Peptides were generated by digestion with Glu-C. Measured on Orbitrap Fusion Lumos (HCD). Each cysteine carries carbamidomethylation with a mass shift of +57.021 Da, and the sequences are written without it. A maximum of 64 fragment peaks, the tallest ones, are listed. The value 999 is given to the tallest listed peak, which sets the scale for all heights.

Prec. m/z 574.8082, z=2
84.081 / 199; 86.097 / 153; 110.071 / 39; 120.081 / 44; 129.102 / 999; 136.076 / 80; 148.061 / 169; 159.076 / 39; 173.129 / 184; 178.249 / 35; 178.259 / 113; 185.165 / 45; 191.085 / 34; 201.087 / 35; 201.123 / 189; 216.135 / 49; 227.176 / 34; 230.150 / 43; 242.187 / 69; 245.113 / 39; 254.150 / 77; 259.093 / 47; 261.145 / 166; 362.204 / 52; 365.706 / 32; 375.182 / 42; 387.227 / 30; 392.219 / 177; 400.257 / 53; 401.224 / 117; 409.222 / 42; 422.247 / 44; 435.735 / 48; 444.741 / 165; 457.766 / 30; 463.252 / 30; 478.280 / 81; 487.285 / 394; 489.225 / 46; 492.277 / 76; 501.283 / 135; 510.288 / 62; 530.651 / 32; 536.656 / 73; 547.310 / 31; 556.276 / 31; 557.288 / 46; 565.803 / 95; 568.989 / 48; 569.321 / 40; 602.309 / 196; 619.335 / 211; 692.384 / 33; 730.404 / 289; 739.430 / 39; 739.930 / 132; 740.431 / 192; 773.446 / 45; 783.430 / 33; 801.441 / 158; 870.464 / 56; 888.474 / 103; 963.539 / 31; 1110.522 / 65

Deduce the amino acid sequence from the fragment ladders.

The precursor ion at m/z 574.8082 carries charge 2+, so its neutral mass is 1147.602 Da.

y ladder as read from the C-terminus, with water plus a proton (19.018) as the base:
y1 148.061: +129.043 = E
y2 261.145: +113.084 = L/I
y(n) 547.310: +286.165 = a gap, left open
The last y ion falls 601.30 short of MH+, which corresponds to a gap, left open

b ions read from the N-terminal end; the starting point is a proton (1.007):
b(n) 375.182: +374.175 = a gap, left open
b(n) 489.225: +114.043 = N
b(n) 602.309: +113.084 = L/I
b(n) 730.404: +128.095 = K
b(n) 801.441: +71.037 = A
b(n) 888.474: +87.033 = S
Beyond the last b ion, up to the whole peptide (MH+, less water): 242.12 = maybe E + L/I, or K + N; order not shown

That gives [374.175 Da]NLKASLE; these steps do not settle the rest. I and L are not distinguished.

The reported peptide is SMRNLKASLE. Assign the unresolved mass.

374.175: SMR, 374.174 by calculation
The whole peptide comes to 1147.602 Da, against 1147.602 measured.

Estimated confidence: 99%
Identified fragments: 84.081 (K-NH3 immonium); 86.097 (L/I immonium); 148.061 (y1); 191.085 (a2); 261.145 (y2); 365.706 (b6++); 375.182 (b3); 392.219 (b7-H2O++); 400.257 (internal LKAS); 401.224 (b7++); 435.735 (b8-H2O++); 444.741 (b8++); 489.225 (b4); 492.277 (b9-H2O++); 501.283 (b9++); 547.310 (y5); 565.803 (p-H2O++); 602.309 (b5); 730.404 (b6); 773.446 (a7); 783.430 (b7-H2O); 801.441 (b7); 870.464 (b8-H2O); 888.474 (b8)